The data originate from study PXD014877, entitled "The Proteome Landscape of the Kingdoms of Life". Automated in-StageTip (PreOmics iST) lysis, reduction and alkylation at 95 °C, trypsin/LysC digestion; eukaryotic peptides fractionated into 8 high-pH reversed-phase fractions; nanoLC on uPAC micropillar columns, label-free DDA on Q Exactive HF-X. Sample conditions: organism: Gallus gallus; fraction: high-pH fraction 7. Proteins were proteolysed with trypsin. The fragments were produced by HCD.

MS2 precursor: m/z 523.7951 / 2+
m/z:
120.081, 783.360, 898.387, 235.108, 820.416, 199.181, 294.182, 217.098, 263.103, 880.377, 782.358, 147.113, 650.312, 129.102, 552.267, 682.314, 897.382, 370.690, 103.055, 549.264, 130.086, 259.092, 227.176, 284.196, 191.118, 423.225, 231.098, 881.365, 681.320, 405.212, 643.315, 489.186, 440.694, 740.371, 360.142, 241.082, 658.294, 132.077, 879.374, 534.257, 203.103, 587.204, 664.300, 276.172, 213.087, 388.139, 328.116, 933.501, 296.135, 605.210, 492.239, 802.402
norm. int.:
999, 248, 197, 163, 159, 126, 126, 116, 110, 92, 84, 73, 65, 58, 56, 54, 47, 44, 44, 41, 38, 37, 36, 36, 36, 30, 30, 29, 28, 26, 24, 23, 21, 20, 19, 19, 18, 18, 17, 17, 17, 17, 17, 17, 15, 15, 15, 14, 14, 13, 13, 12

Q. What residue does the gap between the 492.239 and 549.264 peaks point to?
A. With a residue mass of 57.021, glycine (G) matches the gap of 57.025.

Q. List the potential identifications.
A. IIGLTGGSGSGK
Confidence in the match: 99%

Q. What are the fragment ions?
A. y1-H2O at 129.102, y1-NH3 at 130.086, y1 at 147.113, a2 at 199.181, b2 at 227.176, b3 at 284.196, y6 at 492.239, y7 at 549.264, y8 at 650.312, y10-H2O at 802.402, y10 at 820.416, y11 at 933.501

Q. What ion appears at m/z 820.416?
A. For m/z 820.416, the assignment is y10: the last 10 residues (GLTGGSGSGK), charge 1+.

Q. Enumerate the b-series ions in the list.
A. b2 and b3.

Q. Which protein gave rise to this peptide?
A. Bifunctional coenzyme A synthase (A0A8V0ZIN8, Gallus gallus), residues 323 to 334; the same sequence is also encoded elsewhere (other genes: 2).

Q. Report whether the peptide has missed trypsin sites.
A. No.